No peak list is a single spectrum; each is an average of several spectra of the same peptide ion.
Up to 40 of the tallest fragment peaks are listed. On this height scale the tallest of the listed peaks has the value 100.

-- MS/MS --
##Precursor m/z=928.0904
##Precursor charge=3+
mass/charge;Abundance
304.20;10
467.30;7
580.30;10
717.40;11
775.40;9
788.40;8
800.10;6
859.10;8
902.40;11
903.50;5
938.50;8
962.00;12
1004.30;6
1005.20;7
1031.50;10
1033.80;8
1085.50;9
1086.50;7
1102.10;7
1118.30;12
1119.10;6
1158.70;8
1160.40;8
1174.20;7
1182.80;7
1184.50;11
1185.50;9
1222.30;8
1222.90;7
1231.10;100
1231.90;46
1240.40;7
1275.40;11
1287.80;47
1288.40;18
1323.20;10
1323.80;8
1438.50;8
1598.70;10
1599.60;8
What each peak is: 304.20 y2, 467.30 y3, 580.30 y4, 717.40 y5, 788.40 y6, 902.40 y7, 1031.50 y8, 1160.40 y9, 1275.40 y10, 1438.50 y11, 1598.70 y12, 800.10 y12^2+, 1004.30 y15^2+, 1118.30 y17^2+, 1182.80 y18^2+, 1231.10 y19^2+, 1287.80 y20^2+, 859.10 y20^3+, 1323.20 y21^2+, 775.40 b7, 938.50 b8, 1085.50 b9, 1184.50 b10, 1033.80 b17^2+, 1102.10 b18^2+, 1158.70 b19^2+, 903.50 y7 13C, 1086.50 b9 13C, 1185.50 b10 13C, 1599.60 y12 13C
Top candidate: HALPEQVYFVC(cam)YDEENAHLYER 99%
Modifications: carbamidomethylation on C11; Molecular formula: C125H176N32O39S; Calculated monoisotopic mass: 2781.2493 Da; Matched intensity: 76%; Protein match: O-acetyl-ADP-ribose deacetylase (ymdB, P0A8D6); Residues: 148-169; Taxon: Escherichia coli; Order not shown by the fragments: Q6-V7, E21-R22

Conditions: Taxonomy: Escherichia coli. Note that fragmentation was by CID. The fragment scans are low resolution (about ±0.5 m/z).